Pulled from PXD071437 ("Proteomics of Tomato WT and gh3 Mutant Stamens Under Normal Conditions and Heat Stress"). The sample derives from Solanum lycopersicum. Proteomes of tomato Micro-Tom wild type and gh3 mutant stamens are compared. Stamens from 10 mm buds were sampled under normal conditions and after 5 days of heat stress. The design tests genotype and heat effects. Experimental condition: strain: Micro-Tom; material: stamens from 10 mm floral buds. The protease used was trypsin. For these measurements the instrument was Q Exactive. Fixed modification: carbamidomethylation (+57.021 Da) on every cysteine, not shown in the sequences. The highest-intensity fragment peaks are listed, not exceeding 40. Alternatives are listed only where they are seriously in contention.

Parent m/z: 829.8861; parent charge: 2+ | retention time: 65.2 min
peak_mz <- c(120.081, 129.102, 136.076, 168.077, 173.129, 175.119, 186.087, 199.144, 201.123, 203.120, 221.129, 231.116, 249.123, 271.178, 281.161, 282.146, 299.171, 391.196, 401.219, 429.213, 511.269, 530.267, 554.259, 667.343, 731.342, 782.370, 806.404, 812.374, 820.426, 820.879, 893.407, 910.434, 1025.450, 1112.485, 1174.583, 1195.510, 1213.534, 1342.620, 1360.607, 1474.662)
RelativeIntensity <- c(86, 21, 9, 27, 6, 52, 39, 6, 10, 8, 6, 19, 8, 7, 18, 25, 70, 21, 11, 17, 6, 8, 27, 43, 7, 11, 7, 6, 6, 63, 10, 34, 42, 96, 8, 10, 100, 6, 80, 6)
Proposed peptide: QGLFTSDQDLYTDR [0.99]
Calculated mass: 1657.7584 Da; Protein: peroxidase (A0A3Q7G7T0); Protein's organism: Solanum lycopersicum; Precursor neutral mass: 1657.758 Da; Residues the ladder does not order: Q1-G2, T12-D13
Annotated peaks: immonium F 120.081; immonium Y 136.076; b2-H2O 168.077; y1 175.119; b2 186.087; internal FT-CO 221.129; internal FT 249.123; a3 271.178; b3-H2O 281.161; b3-NH3 282.146; b3 299.171; y3 391.196; b4-NH3 429.213; b5-NH3 530.267; y4 554.259; y5 667.343; b7-H2O 731.342; y6 782.370; prec-H2O++ 820.879; y7-NH3 893.407; y7 910.434; y8 1025.450; y9 1112.485; y10-H2O 1195.510; y10 1213.534; y11 1360.607